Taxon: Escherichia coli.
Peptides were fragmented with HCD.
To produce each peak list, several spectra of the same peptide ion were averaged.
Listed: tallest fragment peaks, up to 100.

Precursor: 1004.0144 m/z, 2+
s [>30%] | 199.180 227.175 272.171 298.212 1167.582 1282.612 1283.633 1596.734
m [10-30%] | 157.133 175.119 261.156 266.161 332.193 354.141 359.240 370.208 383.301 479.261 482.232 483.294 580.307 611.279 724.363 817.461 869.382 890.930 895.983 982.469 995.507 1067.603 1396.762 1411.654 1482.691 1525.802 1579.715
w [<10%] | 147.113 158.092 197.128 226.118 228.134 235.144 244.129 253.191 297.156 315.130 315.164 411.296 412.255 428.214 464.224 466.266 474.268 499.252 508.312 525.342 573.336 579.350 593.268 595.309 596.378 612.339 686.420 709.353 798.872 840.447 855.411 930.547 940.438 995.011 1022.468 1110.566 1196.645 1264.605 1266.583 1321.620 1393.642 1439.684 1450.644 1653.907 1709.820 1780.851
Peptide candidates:
1. LIAINAEN(deam)GKLC(cam)ETFANK, probability 0.99
Modifications: deamidation on N8 and carbamidomethylation on C12
Theoretical neutral mass: 2006.0143 Da
Intensity explained: 65%
Backbone bonds with an ion: 16 of 17
Protein match: Quinoprotein glucose dehydrogenase (gcd, P15877)
Protein positions: 299-316
Matched peaks: 147.113 (y1), 261.156 (y2), 332.193 (y3), 479.261 (y4), 580.307 (y5), 709.353 (y6), 869.382 (y7), 982.469 (y8), 1110.566 (y9), 1167.582 (y10), 1282.612 (y11), 1411.654 (y12), 1482.691 (y13), 1596.734 (y14), 798.872 (y14^2+), 1709.820 (y15), 855.411 (y15^2+), 1780.851 (y16), 890.930 (y16^2+), 227.175 (b2), 298.212 (b3), 411.296 (b4), 525.342 (b5), 596.378 (b6), 840.447 (b8), 244.129 (y2-17), 315.164 (y3-17), 1264.605 (y11-18), 1393.642 (y12-18), 1579.715 (y14-17), 508.312 (b5-17), 579.350 (b6-17), 199.180 (a2), 383.301 (a4), 995.011 (prec-18^2+), 995.507 (prec-17^2+), 228.134 (int. IN), 315.130 (int. NAE), 370.208 (int. AINA), 412.255 (int. IAIN), 428.214 (int. INAE), 1283.633 (y11 isotope)